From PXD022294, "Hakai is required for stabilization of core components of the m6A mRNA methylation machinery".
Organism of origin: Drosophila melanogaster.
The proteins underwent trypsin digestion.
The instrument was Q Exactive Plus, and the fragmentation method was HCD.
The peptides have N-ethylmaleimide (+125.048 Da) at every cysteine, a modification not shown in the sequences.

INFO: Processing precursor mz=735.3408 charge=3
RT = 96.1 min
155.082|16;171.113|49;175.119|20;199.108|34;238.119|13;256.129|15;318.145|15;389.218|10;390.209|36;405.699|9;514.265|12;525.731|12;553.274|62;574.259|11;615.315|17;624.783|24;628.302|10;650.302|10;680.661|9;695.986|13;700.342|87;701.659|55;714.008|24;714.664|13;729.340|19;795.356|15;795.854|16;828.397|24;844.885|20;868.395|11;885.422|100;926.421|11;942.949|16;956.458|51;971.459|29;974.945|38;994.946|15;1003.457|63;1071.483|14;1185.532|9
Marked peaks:
ion	m/z
y1 +R	175.119
y3 +TN	390.209
y4 +Y	553.274
y5 +F	700.342
y6 +Q	828.397
y7 +G	885.422
y8 +A	956.458
y9 +D	1071.483
y10 +N	1185.532
y13^2+ +KEM(ox)	795.356
y14^2+ +V	844.885
y15^2+ +Y	926.421
y16^2+ +P	974.945
y16^3+	650.302
y17^2+ +G	1003.457
y18^3+ +P	701.659
b2 +TP	199.108
b3 +G	256.129
b6 +PYV	615.315
b11^2+	624.783
y6-H2O^2+	405.699
y7-NH3	868.395
y16-CH4SO^2+	942.949
y17-CH4SO^2+	971.459
y17-NH3^2+	994.946
b3-H2O	238.119
a2	171.113
precursor-CH4SO^3+	714.008
precursor-H2O^3+	729.340
internal-PG	155.082
internal-GPY	318.145
internal-PGPYV	514.265
y13^2+ 13C	795.854
Match: TPGPYVKEM(ox)NDAGQFYTNR
Est. probability: 99%
Could also be: nothing close
Mods: oxidation on M9; Formula: C96H142N26O32S; Theoretical neutral mass: 2203.0004 Da; Precursor mass error: +0.1 ppm; Share of listed intensity explained: 92%; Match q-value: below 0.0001